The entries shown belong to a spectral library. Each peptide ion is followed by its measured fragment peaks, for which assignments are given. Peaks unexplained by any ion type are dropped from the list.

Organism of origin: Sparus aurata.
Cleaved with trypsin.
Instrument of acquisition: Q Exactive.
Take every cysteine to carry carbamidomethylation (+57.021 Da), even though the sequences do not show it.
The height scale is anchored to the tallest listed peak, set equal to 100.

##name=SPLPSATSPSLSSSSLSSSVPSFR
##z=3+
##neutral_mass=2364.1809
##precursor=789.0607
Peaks
167.081 (17) b2-H2O
175.119 (49) y1
185.092 (28) b2
280.165 (12) b3-H2O
298.175 (27) b3
489.244 (20) y4-NH3
506.272 (92) y4
692.372 (30) y6
723.366 (12) b8-H2O
741.378 (29) b8
779.403 (46) y7
866.436 (100) y8
907.447 (25) b10-H2O
925.458 (22) b10
979.515 (18) y9
1066.548 (22) y10
1153.585 (12) y11
1368.658 (15) b15-H2O
Assignment confidence: 0.90

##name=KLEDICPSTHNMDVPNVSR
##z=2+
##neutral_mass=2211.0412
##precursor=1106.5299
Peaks
175.118 (11) y1
245.075 (5) internal-ED
262.149 (13) y2
326.144 (5) internal-STH
358.158 (15) internal-LED
361.218 (5) y3
371.227 (7) b3
468.242 (11) b4-H2O
486.253 (26) b4
555.285 (5) y5-NH3
571.342 (8) a5
572.312 (82) y5
599.337 (24) b5
671.380 (89) y6
727.344 (7) y13^2+
731.373 (11) a6
741.360 (10) b6-H2O
759.367 (27) b6
786.406 (13) y7
807.354 (6) y14^2+
807.856 (6) y14^2+ iso1
855.378 (5) y15-NH3^2+
863.900 (5) y15^2+
917.447 (12) y8
921.412 (8) y16^2+
977.424 (8) y17-NH3^2+
985.932 (9) y17^2+
1031.486 (26) y9
1044.496 (8) b9
1097.516 (17) prec-H2O^2+
1168.546 (29) y10
1181.558 (8) b10
1269.586 (11) y11
1295.595 (6) b11
1435.671 (6) y13-H2O
1436.652 (6) y13-NH3
1453.676 (100) y13
1541.662 (31) b13
1595.703 (6) y14-H2O
1596.682 (9) y14-NH3
1613.709 (46) y14
1640.726 (19) b14
1726.792 (8) y15
1727.783 (13) y15 iso1
Assignment confidence: 0.99